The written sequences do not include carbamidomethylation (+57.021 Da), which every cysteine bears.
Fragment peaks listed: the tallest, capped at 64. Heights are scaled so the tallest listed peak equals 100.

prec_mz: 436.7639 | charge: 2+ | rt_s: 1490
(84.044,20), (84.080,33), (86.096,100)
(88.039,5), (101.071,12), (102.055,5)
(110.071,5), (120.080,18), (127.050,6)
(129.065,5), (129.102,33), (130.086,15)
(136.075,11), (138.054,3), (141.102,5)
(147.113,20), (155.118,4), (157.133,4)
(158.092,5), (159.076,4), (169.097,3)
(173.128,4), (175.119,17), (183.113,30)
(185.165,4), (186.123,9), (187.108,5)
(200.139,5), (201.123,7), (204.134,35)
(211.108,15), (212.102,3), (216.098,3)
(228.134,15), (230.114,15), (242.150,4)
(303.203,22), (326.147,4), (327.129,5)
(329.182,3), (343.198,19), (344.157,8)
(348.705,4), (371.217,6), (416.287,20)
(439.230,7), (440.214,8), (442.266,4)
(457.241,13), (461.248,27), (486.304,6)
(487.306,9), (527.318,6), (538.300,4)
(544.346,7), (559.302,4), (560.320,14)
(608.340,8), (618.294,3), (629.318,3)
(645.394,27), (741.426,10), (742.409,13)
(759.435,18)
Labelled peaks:
m/z 147.113: y(1) +K
m/z 204.134: y(2) +G
m/z 303.203: y(3) +V
m/z 416.287: y(4) +L
m/z 544.346: y(5) +Q
m/z 645.394: y(6) +T
m/z 759.435: y(7) +N
m/z 228.134: b(2) +LN
m/z 329.182: b(3) +T
m/z 457.241: b(4) +Q
m/z 129.102: y(1)-H2O
m/z 130.086: y(1)-NH3
m/z 186.123: y(2)-H2O
m/z 187.108: y(2)-NH3
m/z 527.318: y(5)-NH3
m/z 741.426: y(7)-H2O
m/z 742.409: y(7)-NH3
m/z 371.217: y(7)-H2O++
m/z 211.108: b(2)-NH3
m/z 439.230: b(4)-H2O
m/z 440.214: b(4)-NH3
m/z 200.139: a(2)
m/z 212.102: int(TQ-H2O)
m/z 216.098: int(NT)
m/z 230.114: int(TQ)
m/z 242.150: int(QL)
m/z 326.147: int(NTQ-H2O)
m/z 343.198: int(TQL)
m/z 344.157: int(NTQ)
m/z 442.266: int(TQLV)
m/z 84.044: Imm-Q-NH3
m/z 84.080: Imm-K-NH3
m/z 86.096: Imm-L/I
m/z 101.071: Imm-Q
Candidates:
- LNTQLVGK, 0.99
Molecular formula: C38H69N11O12; Theoretical neutral mass: 871.5127 Da; Mass error: +0.6 ppm; Intensity explained: 70%; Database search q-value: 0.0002; Protein match: CRM domain-containing protein (KIW84_074208, A0A9D4VT60); Location: 161-168; Protein's organism: Pisum sativum; Precursor neutral mass: 871.513 Da; Residues whose order the peaks leave open: none

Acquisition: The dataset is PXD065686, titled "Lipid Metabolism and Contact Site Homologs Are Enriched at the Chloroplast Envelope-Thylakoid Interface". organism=Lathyrus oleraceus. Sample details: material: chloroplast membrane fraction; extract: sucrose gradient membrane fraction, in-gel tryptic digest. For digestion, trypsin was used. Mass spectrometer: Orbitrap Eclipse.